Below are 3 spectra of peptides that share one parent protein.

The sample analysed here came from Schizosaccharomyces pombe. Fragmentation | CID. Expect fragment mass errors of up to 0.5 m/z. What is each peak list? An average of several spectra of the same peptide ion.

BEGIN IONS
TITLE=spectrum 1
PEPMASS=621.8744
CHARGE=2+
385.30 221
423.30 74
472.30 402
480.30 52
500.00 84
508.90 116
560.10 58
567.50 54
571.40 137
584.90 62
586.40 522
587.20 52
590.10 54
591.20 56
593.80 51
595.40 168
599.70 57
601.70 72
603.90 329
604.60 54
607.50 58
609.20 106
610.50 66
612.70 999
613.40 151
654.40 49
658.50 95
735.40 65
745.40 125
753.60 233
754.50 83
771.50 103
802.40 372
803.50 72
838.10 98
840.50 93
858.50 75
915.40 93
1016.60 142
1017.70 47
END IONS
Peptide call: LLTIGSSVSPIR - 0.99
Interpreted peaks: 385.30 [y3]; 472.30 [y4]; 571.40 [y5]; 658.50 [y6]; 745.40 [y7]; 802.40 [y8]; 915.40 [y9]; 1016.60 [y10]; 508.90 [y10^2]; 771.50 [b8]; 858.50 [b9]; 500.00 [y10-H2O^2]; 423.30 [b4-H2O]; 480.30 [b5-H2O]; 567.50 [b6-H2O]; 654.40 [b7-H2O]; 840.50 [b9-H2O]; 612.70 [precursor-H2O^2]; 803.50 [y8 13C]; 1017.70 [y10 13C]

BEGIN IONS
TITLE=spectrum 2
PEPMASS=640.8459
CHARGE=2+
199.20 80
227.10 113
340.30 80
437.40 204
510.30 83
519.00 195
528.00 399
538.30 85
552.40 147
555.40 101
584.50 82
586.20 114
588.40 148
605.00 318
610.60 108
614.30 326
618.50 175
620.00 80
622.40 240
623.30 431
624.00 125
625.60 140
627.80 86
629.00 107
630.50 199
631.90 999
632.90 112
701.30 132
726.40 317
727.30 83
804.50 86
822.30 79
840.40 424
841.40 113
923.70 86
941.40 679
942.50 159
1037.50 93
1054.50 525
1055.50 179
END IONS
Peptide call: LLLTNSSDYVR - 0.99
Interpreted peaks: 437.40 [y3]; 552.40 [y4]; 726.40 [y6]; 840.40 [y7]; 941.40 [y8]; 1054.50 [y9]; 528.00 [y9^2]; 584.50 [y10^2]; 227.10 [b2]; 340.30 [b3]; 555.40 [b5]; 822.30 [y7-H2O]; 1037.50 [y9-NH3]; 538.30 [b5-NH3]; 199.20 [a2]; 631.90 [precursor-H2O^2]; 727.30 [y6 13C]; 841.40 [y7 13C]; 942.50 [y8 13C]; 1055.50 [y9 13C]

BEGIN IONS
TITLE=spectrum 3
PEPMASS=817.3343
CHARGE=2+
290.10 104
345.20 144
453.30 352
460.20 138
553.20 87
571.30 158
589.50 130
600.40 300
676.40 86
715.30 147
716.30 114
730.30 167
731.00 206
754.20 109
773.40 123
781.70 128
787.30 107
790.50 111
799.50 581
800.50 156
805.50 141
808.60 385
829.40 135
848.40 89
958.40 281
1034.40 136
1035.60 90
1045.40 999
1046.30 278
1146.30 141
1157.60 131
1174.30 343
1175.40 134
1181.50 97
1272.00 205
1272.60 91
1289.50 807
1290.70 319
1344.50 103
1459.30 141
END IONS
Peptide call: SSAVDESENDFYDR - 0.99
Interpreted peaks: 290.10 [y2]; 453.30 [y3]; 600.40 [y4]; 715.30 [y5]; 829.40 [y6]; 958.40 [y7]; 1045.40 [y8]; 1174.30 [y9]; 1289.50 [y10]; 730.30 [y12^2]; 345.20 [b4]; 460.20 [b5]; 676.40 [b7]; 1034.40 [b10]; 1181.50 [b11]; 1344.50 [b12]; 571.30 [b6-H2O]; 787.30 [b8-H2O]; 808.60 [precursor-H2O^2]; 1035.60 [b10 13C]; 1046.30 [y8 13C]; 1175.40 [y9 13C]; 1290.70 [y10 13C]

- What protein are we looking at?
  Peroxide stress-activated histidine kinase mak2 (mak2, O14002).